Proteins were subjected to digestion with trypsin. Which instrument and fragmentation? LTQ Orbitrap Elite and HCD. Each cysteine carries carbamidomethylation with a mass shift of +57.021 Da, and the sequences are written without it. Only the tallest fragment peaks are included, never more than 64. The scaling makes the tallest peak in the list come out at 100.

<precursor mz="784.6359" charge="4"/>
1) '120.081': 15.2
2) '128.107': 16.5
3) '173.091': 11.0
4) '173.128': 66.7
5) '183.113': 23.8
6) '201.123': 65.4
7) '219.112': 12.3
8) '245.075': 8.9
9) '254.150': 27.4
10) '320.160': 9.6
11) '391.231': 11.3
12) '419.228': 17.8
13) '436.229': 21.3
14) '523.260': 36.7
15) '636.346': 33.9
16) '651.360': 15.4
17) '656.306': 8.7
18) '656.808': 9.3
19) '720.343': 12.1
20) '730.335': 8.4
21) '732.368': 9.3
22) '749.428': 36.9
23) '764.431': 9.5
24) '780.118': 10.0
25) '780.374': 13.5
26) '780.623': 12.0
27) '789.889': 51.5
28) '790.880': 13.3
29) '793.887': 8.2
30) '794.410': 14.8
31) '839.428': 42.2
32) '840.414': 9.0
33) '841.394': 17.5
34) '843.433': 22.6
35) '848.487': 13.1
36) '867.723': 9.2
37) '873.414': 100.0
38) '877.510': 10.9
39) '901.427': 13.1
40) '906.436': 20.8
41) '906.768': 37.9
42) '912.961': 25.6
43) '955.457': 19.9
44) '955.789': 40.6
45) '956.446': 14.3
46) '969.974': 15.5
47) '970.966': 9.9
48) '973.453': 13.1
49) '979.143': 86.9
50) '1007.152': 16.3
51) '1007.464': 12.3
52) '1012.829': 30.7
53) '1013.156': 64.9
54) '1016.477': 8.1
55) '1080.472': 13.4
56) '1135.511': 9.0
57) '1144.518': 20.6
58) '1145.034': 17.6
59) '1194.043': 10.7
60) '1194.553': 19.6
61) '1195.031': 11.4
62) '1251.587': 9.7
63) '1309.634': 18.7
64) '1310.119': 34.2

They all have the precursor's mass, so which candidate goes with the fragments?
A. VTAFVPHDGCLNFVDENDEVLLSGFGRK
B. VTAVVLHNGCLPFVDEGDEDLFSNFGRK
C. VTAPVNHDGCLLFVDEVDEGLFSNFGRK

Final answer: A, VTAFVPHDGCLNFVDENDEVLLSGFGRK. How many b and y ions match? 19 for A, 4 for B and 4 for C.

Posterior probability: 0.98
Peaks accounted for: 120.08 -> F immonium; 173.09 -> internal TA; 173.13 -> a2; 183.11 -> b2-18; 201.12 -> b2; 219.11 -> internal AF; 245.08 -> internal DE; 254.15 -> b3-18; 320.16 -> internal TAF; 391.23 -> a4; 419.23 -> b4; 651.36 -> y6; 656.31 -> b12(2+); 656.81 -> b12(2+) iso1; 732.37 -> y13(2+); 764.43 -> y7; 780.12 -> precursor-18(4+); 780.37 -> precursor-17(4+); 780.62 -> precursor-17(4+) iso1; 789.89 -> y14(2+); 839.43 -> y15(2+); 873.41 -> y23(3+); 877.51 -> y8; 901.43 -> b16(2+); 906.44 -> y24(3+); 906.77 -> y24(3+) iso1; 912.96 -> y16(2+); 955.46 -> y25(3+); 955.79 -> y25(3+) iso1; 969.97 -> y17(2+); 979.14 -> y26(3+); 1012.83 -> y27(3+); 1013.16 -> y27(3+) iso1; 1080.47 -> b19(2+); 1309.63 -> y23(2+)